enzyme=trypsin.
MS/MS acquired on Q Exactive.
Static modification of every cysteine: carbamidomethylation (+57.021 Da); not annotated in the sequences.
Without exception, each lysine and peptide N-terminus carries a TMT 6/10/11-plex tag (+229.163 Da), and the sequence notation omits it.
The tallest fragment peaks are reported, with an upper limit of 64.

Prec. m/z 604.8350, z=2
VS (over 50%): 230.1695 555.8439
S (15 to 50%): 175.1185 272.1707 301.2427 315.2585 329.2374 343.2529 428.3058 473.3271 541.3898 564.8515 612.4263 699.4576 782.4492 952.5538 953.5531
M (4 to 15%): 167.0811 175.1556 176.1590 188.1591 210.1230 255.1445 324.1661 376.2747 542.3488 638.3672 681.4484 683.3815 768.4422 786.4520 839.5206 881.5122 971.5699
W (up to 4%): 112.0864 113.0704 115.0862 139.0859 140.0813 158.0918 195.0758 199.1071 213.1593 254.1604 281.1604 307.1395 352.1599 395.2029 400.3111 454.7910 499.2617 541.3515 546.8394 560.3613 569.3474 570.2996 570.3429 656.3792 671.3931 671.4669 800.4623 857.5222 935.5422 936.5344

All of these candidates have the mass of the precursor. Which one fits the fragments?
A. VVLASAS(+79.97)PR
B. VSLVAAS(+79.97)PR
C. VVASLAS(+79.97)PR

Candidate A: VVLASAS(+79.97)PR.

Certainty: 0.98
Peak labels: y1 at 175.1185, y2 at 272.1707, b1 at 329.2374, b2 at 428.3058, b3 at 541.3898, b4 at 612.4263, b5 at 699.4576, y1-NH3 at 158.0918, y2-H2O at 254.1604, y2-NH3 at 255.1445, y5-H3PO4 at 499.2617, y6-H3PO4 at 570.2996, y7-H3PO4 at 683.3815, y8-H3PO4 at 782.4492, b5-H2O at 681.4484, b7-H3PO4 at 839.5206, a1 at 301.2427, a2 at 400.3111, a5 at 671.4669, p-H3PO4^2+ at 555.8439, int VL at 213.1593, R-NH3 immonium at 112.0864, intact tag at 230.1695